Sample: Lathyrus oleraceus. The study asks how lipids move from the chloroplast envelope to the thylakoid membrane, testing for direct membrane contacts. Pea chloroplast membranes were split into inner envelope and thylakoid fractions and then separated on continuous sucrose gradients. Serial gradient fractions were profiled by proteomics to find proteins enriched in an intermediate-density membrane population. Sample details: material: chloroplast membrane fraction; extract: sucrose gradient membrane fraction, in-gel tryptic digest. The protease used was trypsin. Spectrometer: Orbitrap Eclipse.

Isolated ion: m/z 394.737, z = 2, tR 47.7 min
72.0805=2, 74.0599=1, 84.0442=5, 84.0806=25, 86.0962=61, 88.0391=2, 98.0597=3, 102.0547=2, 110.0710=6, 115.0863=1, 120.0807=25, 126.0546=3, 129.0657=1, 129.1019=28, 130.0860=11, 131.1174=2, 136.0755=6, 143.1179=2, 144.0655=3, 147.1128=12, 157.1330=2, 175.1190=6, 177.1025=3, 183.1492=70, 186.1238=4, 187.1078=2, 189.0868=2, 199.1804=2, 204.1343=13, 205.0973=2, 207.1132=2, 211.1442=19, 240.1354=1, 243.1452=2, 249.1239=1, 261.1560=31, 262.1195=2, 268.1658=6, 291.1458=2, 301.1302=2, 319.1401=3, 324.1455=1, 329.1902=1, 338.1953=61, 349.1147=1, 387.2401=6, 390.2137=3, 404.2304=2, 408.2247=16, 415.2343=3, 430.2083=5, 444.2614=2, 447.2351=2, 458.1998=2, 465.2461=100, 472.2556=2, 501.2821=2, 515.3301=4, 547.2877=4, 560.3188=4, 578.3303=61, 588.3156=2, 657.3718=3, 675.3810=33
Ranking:
#1 LPIGFGGK | 99%
Elemental formula: C38H61N9O9; Theoretical neutral mass: 787.4592 Da; Intensity explained: 86%; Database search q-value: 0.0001; Organism: Pisum sativum; Residues the ladder does not order: none
Peak identities:
- Imm-K-NH3, 84.0806
- Imm-L/I, 86.0962
- Imm-F, 120.0807
- y1-H2O, 129.1019
- y1-NH3, 130.0860
- y1, 147.1128
- int GF-CO, 177.1025
- a2, 183.1492
- y2-H2O, 186.1238
- y2-NH3, 187.1078
- y2, 204.1343
- int GF, 205.0973
- b2, 211.1442
- y3-H2O, 243.1452
- y3, 261.1560
- int GFG, 262.1195
- int PIG, 268.1658
- int GFGG, 319.1401
- y7²⁺, 338.1953
- y4-H2O, 390.2137
- y4, 408.2247
- int PIGF, 415.2343
- y5, 465.2461
- int PIGFG, 472.2556
- y6, 578.3303
- y7, 675.3810